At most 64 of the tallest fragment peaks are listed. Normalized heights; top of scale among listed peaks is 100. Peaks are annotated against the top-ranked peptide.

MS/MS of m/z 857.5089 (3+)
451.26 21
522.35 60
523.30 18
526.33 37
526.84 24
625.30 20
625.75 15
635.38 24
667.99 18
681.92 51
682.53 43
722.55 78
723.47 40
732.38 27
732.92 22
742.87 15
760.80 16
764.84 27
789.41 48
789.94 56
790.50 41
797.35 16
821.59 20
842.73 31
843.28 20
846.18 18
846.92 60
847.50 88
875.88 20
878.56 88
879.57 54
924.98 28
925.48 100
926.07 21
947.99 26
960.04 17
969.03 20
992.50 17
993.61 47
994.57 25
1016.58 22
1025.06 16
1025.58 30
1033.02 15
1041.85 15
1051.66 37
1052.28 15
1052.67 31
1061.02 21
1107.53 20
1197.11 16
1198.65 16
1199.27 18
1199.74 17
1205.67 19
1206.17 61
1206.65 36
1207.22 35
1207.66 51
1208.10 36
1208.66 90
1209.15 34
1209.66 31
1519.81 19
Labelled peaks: 451.26 y1 | 522.35 y2 | 635.38 y3 | 722.55 y4 | 821.59 y5 | 878.56 y6 | 993.61 y7 | 1107.53 y8 | 1208.66 y9 | 1519.81 y12 | 760.80 y12++ | 1051.66 b4 | 526.33 b4++ | 625.30 b6++ | 681.92 b7++ | 732.38 b8++ | 789.94 b9++ | 846.92 b10++ | 875.88 b11++ | 925.48 b12++ | 969.03 b13++ | 1025.58 b14++ | 1061.02 b15++ | 960.04 b13-NH3++ or b13-H2O++ | 523.30 y2 M+1 | 723.47 y4 M+1 | 879.57 y6 M+1 | 994.57 y7 M+1
Best match: [+304.2071]-K[+304.2071]WGAPTITNDGVSIAK[+304.2071]
P(correct): 0.99
Close rivals: n/a
PTMs: a TMTpro tag on the N-terminus, a TMTpro tag on K1 and a TMTpro tag on K16; Share of listed intensity explained: 53%; Backbone bonds with an ion: 11 of 15; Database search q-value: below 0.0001; Residues the ladder does not order: K1-A4, P5-T6

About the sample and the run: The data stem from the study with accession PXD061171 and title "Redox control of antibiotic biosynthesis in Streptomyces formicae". Species: Streptomyces formicae. Sample conditions: material: whole-cell biomass; medium: SFM agar; time: 5 days growth. The proteins had been digested by trypsin. Spectra were acquired by CID fragmentation; the instrument was Orbitrap Eclipse. Fragment m/z values are accurate only to about 0.5.